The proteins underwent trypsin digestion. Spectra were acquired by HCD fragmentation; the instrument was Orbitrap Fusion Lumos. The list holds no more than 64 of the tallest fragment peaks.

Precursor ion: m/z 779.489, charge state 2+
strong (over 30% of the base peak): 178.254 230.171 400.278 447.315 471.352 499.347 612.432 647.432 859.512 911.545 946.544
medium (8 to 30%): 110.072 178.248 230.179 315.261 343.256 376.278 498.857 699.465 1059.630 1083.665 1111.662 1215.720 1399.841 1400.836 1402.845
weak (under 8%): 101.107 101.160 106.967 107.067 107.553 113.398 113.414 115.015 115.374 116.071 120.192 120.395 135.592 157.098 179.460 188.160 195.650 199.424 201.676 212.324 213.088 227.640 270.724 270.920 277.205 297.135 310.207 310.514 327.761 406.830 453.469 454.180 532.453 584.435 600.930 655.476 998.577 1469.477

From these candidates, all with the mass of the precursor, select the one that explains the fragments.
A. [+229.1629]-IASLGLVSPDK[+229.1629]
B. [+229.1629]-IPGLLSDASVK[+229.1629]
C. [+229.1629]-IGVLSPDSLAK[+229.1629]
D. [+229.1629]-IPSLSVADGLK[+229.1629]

The answer is C. Matched ions (b and y): 3 for A, 3 for B, 15 for C and 3 for D.

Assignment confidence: 0.99
Ions assigned: 376.278 -> y1; 447.315 -> y2; 647.432 -> y4; 859.512 -> y6; 946.544 -> y7; 1059.630 -> y8; 1215.720 -> y10; 343.256 -> b1; 400.278 -> b2; 499.347 -> b3; 612.432 -> b4; 699.465 -> b5; 911.545 -> b7; 998.577 -> b8; 1111.662 -> b9; 315.261 -> a1; 471.352 -> a3; 584.435 -> a4; 1083.665 -> a9; 157.098 -> int(GV); 213.088 -> int(PD); 230.171 -> intact tag